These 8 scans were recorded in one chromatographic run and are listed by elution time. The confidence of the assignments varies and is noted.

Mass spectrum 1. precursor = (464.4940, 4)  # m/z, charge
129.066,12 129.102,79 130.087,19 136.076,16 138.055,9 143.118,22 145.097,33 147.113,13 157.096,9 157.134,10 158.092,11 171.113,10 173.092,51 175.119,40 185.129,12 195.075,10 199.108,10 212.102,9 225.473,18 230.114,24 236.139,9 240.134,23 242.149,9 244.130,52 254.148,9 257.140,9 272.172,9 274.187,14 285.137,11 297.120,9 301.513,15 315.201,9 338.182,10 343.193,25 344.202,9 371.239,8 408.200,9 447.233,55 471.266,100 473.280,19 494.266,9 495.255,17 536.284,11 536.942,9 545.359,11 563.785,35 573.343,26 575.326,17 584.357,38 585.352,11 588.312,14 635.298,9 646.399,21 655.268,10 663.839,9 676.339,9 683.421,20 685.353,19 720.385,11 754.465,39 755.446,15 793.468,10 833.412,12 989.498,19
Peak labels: 447.233 [y4+] | 175.119 [y1+] | 563.785 [y10++] | 230.114 [b2+] | 989.498 [y9+] | 575.326 [y5+] | 495.255 [y9++] | 833.412 [y7+] | 158.092 [y1-NH3+] | 720.385 [y13++] | 338.182 [SLH internal] | 663.839 [y12++] | 408.200 [y7-H2O++] | 212.102 [b2-H2O+]
Best candidate: TQQGLSLHGVEEKSQGR picked at isotope +1 (very strong)
Bonds covered: 9 of 16
Species: Streptomyces peucetius
Observed mass: 1853.947 Da (M+1 peak)

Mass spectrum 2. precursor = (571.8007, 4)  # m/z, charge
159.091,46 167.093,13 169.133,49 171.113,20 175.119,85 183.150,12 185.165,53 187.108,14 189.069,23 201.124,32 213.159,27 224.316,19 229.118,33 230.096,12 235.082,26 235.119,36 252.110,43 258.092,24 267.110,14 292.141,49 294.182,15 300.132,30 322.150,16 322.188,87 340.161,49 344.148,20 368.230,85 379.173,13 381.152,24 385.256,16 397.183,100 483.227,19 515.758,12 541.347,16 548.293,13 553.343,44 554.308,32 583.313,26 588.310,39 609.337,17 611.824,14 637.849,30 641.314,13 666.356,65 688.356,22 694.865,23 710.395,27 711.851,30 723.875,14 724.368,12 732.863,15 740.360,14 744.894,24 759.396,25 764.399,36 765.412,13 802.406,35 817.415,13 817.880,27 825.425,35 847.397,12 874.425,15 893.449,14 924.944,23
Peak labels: 397.183 [y3+] | 666.356 [y6+] | 711.851 [b14++] | 300.132 [y2+] | 583.313 [b12++] | 171.113 [b2+] | 732.863 [y13++] | 379.173 [y3-H2O+] | 765.412 [y7+] | 724.368 [y21+++]
Best candidate: IGSVAHAALHHAPC(+57.02)PVAVVPH(+57.02)S (very weak) / IGSVAH(+57.02)AALHHAPC(+57.02)PVAVVPHS (very weak)
Observed mass: 2283.174 Da

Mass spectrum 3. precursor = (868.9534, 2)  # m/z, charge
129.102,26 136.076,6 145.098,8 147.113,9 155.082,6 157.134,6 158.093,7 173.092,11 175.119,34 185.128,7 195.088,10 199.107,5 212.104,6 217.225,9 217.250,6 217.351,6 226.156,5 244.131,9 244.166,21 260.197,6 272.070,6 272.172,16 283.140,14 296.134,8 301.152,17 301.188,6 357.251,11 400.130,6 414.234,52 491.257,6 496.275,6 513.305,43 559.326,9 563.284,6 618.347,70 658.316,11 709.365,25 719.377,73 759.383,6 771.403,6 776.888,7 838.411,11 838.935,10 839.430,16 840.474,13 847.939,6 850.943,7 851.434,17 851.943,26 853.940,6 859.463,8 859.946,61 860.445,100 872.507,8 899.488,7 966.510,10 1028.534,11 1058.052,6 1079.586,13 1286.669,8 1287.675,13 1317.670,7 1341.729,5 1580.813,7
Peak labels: no ion series assigned
Best candidate: unidentified
Observed mass: 1735.892 Da

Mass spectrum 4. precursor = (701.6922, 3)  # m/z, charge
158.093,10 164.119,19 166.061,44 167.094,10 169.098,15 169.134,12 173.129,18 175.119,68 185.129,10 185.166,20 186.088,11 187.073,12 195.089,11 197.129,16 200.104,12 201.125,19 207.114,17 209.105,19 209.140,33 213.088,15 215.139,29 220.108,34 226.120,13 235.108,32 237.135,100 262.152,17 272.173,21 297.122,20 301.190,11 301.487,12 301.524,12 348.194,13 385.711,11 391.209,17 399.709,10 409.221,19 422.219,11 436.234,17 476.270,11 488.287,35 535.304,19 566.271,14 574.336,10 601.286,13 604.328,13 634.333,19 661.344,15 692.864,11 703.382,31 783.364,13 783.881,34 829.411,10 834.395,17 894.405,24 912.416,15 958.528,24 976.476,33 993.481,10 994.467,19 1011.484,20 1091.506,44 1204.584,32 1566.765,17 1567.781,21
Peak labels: 237.135 [b2+] | 175.119 [y1+] | 1091.506 [y9+] | 488.287 [y4+] | 783.881 [y14++] | 976.476 [y8+] | 209.140 [a2+] | 1204.584 [y10+] | 703.382 [b8+] | 1567.781 [y14+ isotope] | 535.304 [b6+] | 1566.765 [y14+] | 226.120 [PAG internal] | 186.088 [GGA internal] | 422.219 [b5+] | 158.093 [y1-NH3+] | 829.411 [y7+]
Best candidate: VHGGAIPAGHLDFEPDLAER picked at isotope +2 (very strong)
Bonds covered: 10 of 19
Observed mass: 2102.055 Da (M+2 peak)

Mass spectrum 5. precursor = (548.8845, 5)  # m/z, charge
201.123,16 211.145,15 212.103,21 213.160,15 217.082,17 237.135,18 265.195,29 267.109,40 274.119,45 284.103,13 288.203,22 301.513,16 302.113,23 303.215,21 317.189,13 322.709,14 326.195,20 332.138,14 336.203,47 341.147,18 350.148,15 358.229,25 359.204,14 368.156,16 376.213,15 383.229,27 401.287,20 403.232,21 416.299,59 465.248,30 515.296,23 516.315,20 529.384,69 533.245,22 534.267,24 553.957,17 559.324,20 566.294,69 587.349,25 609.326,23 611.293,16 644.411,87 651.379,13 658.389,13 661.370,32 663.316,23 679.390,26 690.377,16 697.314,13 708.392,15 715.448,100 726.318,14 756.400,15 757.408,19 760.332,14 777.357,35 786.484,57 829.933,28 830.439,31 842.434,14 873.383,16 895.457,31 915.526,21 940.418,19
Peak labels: 715.448 [y6+] | 644.411 [y5+] | 566.294 [b5+] | 529.384 [y4+] | 416.299 [y3+] | 786.484 [y7+] | 336.203 [b3+] | 274.119 [DW-CO internal] | 267.109 [HE internal] | 661.370 [b6-H2O+] | 895.457 [b8+] | 830.439 [y14++ isotope] | 465.248 [b4+] | 265.195 [y4++] | 829.933 [y14++] | 358.229 [y6++] | 663.316 [b11-H2O++] | 302.113 [DW internal] | 533.245 [FDRN internal] | 303.215 [y2+] | 212.103 [NP internal] | 915.526 [y8+] | 341.147 [PNE internal] | 237.135 [VH internal] | 217.082 [TD internal] | 368.156 [HET internal] | 690.377 [y12-NH3++] | 756.400 [y13++] | 376.213 [y10+++] | 350.148 [HET-H2O internal] | 322.709 [y5++]
Best candidate: VVHETLTDWFDRNPNEAADIIRK picked at isotope +1 (very strong)
Bonds covered: 14 of 22
Species: Streptomyces peucetius
Observed mass: 2739.386 Da (M+1 peak)

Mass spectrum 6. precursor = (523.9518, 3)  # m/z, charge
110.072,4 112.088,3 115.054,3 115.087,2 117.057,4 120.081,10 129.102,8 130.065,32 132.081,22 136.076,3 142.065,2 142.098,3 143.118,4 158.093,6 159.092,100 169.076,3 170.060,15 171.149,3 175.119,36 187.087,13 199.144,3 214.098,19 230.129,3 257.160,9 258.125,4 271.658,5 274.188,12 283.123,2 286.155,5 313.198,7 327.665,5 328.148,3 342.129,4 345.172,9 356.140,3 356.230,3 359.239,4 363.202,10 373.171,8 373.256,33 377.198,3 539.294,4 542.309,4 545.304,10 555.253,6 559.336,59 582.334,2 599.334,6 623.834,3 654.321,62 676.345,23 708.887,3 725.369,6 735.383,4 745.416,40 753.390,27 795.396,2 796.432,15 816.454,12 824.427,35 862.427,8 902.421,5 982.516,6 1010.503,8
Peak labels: 159.092 [imm. W] | 654.321 [b6+] | 559.336 [y4+] | 745.416 [y5+] | 175.119 [y1+] | 824.427 [b8+] | 373.256 [y3+] | 753.390 [b7+] | 796.432 [a8+] | 274.188 [y2+] | 816.454 [y6+] | 257.160 [y2-NH3+] | 1010.503 [b9+] | 129.102 [a2+] | 313.198 [b3+] | 982.516 [a9+] | 158.093 [y1-NH3+] | 271.658 [y4-NH3++] | 286.155 [WV internal] | 327.665 [b6++] | 258.125 [AW internal] | 539.294 [b5+] | 735.383 [y12++] | 542.309 [y4-NH3+] | 342.129 [PED internal] | 112.088 [imm. R-NH3] | 356.230 [y3-NH3+] | 230.129 [AW-CO internal] | 171.149 [VV-CO internal] | 377.198 [b7++] | 199.144 [VV internal]
Best candidate: VGRPEDVAWWVVR picked at isotope +1 (very strong)
Bonds covered: 10 of 12
Species: Streptomyces peucetius
Observed mass: 1568.834 Da (M+1 peak)

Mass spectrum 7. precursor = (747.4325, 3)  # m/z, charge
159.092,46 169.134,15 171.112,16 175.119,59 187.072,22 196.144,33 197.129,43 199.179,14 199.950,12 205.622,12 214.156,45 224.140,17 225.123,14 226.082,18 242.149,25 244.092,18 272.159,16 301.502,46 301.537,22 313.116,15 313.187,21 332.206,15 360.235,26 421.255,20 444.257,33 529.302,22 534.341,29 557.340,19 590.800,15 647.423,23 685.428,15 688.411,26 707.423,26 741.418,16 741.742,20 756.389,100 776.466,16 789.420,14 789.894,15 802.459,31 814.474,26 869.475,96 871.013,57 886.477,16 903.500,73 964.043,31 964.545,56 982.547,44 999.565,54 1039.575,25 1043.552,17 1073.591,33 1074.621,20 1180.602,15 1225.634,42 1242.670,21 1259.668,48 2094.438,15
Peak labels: 175.119 [y1+] | 871.013 [y15++] | 964.545 [b8-H2O+] | 999.565 [y17++] | 159.092 [imm. W] | 214.156 [a2+] | 982.547 [b8+] | 444.257 [y4+] | 964.043 [y16++] | 707.423 [y12++] | 814.474 [y14++] | 242.149 [b2+] | 313.187 [b3+] | 557.340 [y5+] | 224.140 [b2-H2O+] | 741.418 [p-NH3+++] | 685.428 [y6+] | 225.123 [b2-NH3+]
Best candidate: QLAWLVDRPNTFIKIPATR picked at isotope +1 (very strong)
Bonds covered: 10 of 18
Species: Streptomyces peucetius
Observed mass: 2239.276 Da (M+1 peak)

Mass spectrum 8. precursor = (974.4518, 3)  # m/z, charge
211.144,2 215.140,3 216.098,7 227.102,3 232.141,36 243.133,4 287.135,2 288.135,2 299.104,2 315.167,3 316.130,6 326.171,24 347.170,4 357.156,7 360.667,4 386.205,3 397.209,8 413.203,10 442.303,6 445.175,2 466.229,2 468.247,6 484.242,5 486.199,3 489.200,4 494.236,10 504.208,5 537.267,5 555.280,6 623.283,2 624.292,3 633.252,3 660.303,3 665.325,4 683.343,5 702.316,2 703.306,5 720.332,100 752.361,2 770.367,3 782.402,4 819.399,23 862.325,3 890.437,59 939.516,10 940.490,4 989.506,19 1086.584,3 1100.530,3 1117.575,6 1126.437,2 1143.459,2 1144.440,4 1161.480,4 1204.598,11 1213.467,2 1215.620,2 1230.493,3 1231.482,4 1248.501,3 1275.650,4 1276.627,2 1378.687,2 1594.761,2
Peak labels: 720.332 [y6+] | 890.437 [y8+] | 232.141 [y2+] | 326.171 [PLD internal] | 819.399 [y7+] | 989.506 [y9+] | 1204.598 [y11+] | 494.236 [y4+] | 413.203 [SPLD internal] | 397.209 [PLDA internal] | 216.098 [SQ internal] | 357.156 [b3-H2O+] | 555.280 [PLDAAS internal] | 316.130 [WE internal] | 1117.575 [y10+] | 468.247 [PLDAA internal] | 703.306 [y6-NH3+] | 504.208 [b4+] | 1161.480 [b10+] | 347.170 [y3+] | 360.667 [y6++] | 1231.482 [b11-NH3+] | 1144.440 [b10-NH3+] | 665.325 [y13-NH3++] | 489.200 [PEFD internal] | 227.102 [PE internal] | 386.205 [ASQV internal] | 1248.501 [b11+] | 1230.493 [b11-H2O+] | 315.167 [SQV internal] | 486.199 [b4-H2O+] | 862.325 [b7+] | 1100.530 [y10-NH3+] | 624.292 [y5+ isotope] | 633.252 [b5+] | 288.135 [TW internal] | 445.175 [WEE internal] | 1143.459 [b10-H2O+] | 211.144 [PL internal] | 623.283 [y5+] | 702.316 [y6-H2O+] | 287.135 [ASQ internal]
Best candidate: STWEENDEGLSPLDAASQVAVPEFDGR picked at isotope +2 (very strong)
Bonds covered: 15 of 26
Observed mass: 2920.334 Da (M+2 peak)

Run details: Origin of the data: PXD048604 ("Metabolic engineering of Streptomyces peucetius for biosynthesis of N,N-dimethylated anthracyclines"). The analysed material came from Streptomyces peucetius subsp. caesius. The protein sample was treated with trypsin for digestion. Acquisition: HCD on Q Exactive HF.